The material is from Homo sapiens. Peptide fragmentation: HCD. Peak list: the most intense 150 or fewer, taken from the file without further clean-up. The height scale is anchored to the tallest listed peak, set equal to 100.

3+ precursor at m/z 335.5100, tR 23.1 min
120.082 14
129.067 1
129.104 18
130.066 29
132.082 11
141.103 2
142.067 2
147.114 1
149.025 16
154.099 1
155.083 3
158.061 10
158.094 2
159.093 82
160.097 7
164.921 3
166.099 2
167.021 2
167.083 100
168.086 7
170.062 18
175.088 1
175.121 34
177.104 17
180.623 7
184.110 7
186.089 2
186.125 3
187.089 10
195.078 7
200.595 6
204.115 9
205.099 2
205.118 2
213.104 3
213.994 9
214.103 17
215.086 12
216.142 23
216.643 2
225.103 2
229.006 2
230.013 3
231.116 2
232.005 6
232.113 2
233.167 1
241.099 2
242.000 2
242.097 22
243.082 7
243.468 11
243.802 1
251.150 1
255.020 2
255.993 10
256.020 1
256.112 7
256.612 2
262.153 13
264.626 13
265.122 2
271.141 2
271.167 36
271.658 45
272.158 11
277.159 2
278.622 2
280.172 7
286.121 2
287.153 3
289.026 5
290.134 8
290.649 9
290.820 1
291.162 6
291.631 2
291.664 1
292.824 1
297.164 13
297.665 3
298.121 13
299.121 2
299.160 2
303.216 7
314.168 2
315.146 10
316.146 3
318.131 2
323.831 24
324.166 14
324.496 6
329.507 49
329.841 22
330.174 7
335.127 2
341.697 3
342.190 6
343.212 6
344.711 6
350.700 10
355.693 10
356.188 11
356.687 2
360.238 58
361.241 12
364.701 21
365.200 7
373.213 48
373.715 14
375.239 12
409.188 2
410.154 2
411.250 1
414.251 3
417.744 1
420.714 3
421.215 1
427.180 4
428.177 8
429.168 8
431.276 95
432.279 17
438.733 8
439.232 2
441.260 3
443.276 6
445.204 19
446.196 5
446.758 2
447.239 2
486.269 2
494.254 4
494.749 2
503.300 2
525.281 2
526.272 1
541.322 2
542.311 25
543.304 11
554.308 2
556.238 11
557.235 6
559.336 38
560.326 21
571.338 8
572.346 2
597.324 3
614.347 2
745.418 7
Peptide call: QMWQAGKR
ID confidence: almost certain, 99%
Alternatives: -
Modified residues: none | Calculated mass: 1003.5022 Da | Error: +6.0 ppm | Matched intensity: 50% | Organism: Homo sapiens | Observed mass: 1003.508 Da
Explained peaks: internal AG at 129.067 | y1-NH3 at 158.094 | immonium W at 159.093 | immonium W 13C at 160.097 | y1 at 175.121 | y3++ at 180.623 | internal GK at 186.125 | y4++ at 216.142 | y4++ 13C at 216.643 | a2 at 232.113 | b2-H2O at 242.097 | b2-NH3 at 243.082 | y5-NH3++ at 271.658 | y5-NH3++ 13C at 272.158 | y5++ at 280.172 | internal WQ-CO at 287.153 | internal MW-CO at 290.134 | y7+++ at 292.824 | y2 at 303.216 | internal WQ at 315.146 | internal WQ 13C at 316.146 | internal MW at 318.131 | p-H2O+++ at 329.507 | p-H2O+++ 13C at 329.841 | p-H2O+++ 13C2 at 330.174 | y3-NH3 at 343.212 | y3 at 360.238 | y3 13C at 361.241 | y6-NH3++ at 364.701 | y6-NH3++ 13C at 365.200 | y6++ at 373.213 | y6++ 13C at 373.715 | y4-NH3 at 414.251 | b3-H2O at 428.177 | b3-NH3 at 429.168 | y4 at 431.276 | y4 13C at 432.279 | y7++ at 438.733 | y7++ 13C at 439.232 | y5-NH3 at 542.311 | b4-H2O at 556.238 | y5 at 559.336 | y6 at 745.418